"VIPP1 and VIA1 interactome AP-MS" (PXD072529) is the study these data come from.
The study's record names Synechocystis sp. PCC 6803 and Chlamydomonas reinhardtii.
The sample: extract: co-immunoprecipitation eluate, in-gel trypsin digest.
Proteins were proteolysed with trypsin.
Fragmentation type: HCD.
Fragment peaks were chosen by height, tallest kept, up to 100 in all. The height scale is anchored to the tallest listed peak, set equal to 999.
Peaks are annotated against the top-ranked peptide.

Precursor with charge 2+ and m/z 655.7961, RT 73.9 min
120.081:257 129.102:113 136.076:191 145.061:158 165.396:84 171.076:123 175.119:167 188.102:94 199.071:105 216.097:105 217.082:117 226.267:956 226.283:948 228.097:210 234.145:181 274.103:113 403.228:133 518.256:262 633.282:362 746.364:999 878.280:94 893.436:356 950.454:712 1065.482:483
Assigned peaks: 175.119 -> y1 +R, 403.228 -> y3 +VE, 518.256 -> y4 +D, 633.282 -> y5 +D, 746.364 -> y6 +L, 893.436 -> y7 +F, 950.454 -> y8 +G, 1065.482 -> y9 +D, 145.061 -> b2 +GS, 228.097 -> b3-H2O, 199.071 -> internal TD-H2O, 217.082 -> internal TD, 274.103 -> internal TDG, 120.081 -> immonium F
Rank 1: GSTDGFLDDVER, probability 0.99
Modified residues: none
Calculated monoisotopic mass: 1309.5786 Da
Precursor neutral mass: 1309.578 Da
Residues whose order the peaks leave open: G1-S2, V10-E11